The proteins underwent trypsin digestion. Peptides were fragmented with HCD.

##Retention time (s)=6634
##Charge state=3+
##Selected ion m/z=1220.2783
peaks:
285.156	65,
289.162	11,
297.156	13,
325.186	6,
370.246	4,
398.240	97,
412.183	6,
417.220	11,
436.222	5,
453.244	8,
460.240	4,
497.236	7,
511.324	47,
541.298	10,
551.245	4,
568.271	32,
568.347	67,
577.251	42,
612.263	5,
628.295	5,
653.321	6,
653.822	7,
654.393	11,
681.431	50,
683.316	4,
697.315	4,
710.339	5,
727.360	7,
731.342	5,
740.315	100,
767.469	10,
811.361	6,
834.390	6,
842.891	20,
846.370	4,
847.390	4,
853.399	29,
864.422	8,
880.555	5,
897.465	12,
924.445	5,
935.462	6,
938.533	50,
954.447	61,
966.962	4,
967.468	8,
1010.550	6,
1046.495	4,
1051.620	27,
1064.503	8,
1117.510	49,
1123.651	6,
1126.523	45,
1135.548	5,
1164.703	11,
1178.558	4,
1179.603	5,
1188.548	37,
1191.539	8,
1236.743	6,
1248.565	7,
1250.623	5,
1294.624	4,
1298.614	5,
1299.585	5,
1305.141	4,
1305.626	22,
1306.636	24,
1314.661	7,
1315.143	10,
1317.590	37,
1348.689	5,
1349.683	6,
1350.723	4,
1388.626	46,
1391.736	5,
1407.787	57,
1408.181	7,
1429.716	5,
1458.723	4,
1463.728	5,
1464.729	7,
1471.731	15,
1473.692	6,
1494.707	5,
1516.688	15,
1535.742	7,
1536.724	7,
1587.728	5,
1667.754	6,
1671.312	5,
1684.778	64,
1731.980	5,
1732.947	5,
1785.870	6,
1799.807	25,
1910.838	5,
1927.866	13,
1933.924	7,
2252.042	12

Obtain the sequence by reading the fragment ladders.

The precursor at m/z 1220.2783 with charge 3+ has a neutral mass of 3657.813 Da.

y fragments, read from the C-terminus, starting with one water and one proton (19.018):
y2 289.162: +270.144 = maybe N + R; order not shown
y3 417.220: +128.058 = Q
y4 577.251: +160.031 = C(+57.02)
y5 740.315: +163.064 = Y
y6 853.399: +113.084 = L/I
y7 954.447: +101.048 = T
y8 1117.510: +163.063 = Y
y9 1188.548: +71.038 = A
y10 1317.590: +129.042 = E
y11 1388.626: +71.036 = A
y12 1516.688: +128.062 = Q
y13 1587.728: +71.040 = A
y14 1684.778: +97.050 = P
y15 1799.807: +115.029 = D
y16 1927.866: +128.059 = Q
y(n) 2252.042: +324.176 = an open gap
Step from the last y ion to MH+: 1406.78 = an open gap

b ions, from the N-terminus, starting at a proton (1.007):
b2 285.156: +284.149 = maybe Q + R; order not shown
b3 398.240: +113.084 = L/I
b4 511.324: +113.084 = L/I
b5 568.347: +57.023 = G
b6 681.431: +113.084 = L/I
b8 938.533: +257.102 = maybe A + W, or C(+57.02) + P, or E + Q; order not shown
b9 1051.620: +113.087 = L/I
b10 1164.703: +113.083 = L/I
b12 1407.787: +243.084 = maybe D + Q, or E + N, or G + W; order not shown
b(n) 1731.980: +324.193 = an open gap

What the steps support is <gap 284.149>LLGL<gap 257.102>LL<gap 243.084><gap 324.193>QDPAQAEAYTLYC(+57.02)Q<gap 270.144>; they leave the rest open. Mass does not tell L from I, so L stands for either.

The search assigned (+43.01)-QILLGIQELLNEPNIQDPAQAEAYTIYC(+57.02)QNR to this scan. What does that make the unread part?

- (+43.01)-QI: calculated 284.148, observed 284.149
- QE: calculated 257.101, observed 257.102
- NE: calculated 243.086, observed 243.084
- PNI: calculated 324.180, observed 324.193
- NR: calculated 270.144, observed 270.144
Peptide mass: 3657.810 Da (calculated).

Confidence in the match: 99%
Assigned peaks:
* 285.156 = b2
* 289.162 = y2
* 297.156 = internal-PAQ
* 325.186 = internal-PNI
* 370.246 = a3
* 398.240 = b3
* 412.183 = internal-QDPA
* 417.220 = y3
* 453.244 = internal-PNIQ
* 497.236 = internal-PAQAE
* 511.324 = b4
* 568.271 = internal-PNIQD
* 568.347 = b5
* 577.251 = y4
* 681.431 = b6
* 740.315 = y5
* 842.891 = y14^2
* 853.399 = y6
* 938.533 = b8
* 954.447 = y7
* 1051.620 = b9
* 1117.510 = y8
* 1126.523 = y19^2
* 1164.703 = b10
* 1188.548 = y9
* 1299.585 = y10-H2O
* 1317.590 = y10
* 1388.626 = y11
* 1407.787 = b12
* 1516.688 = y12
* 1587.728 = y13
* 1667.754 = y14-NH3
* 1684.778 = y14
* 1731.980 = b15
* 1799.807 = y15
* 1910.838 = y16-NH3
* 1927.866 = y16
* 2252.042 = y19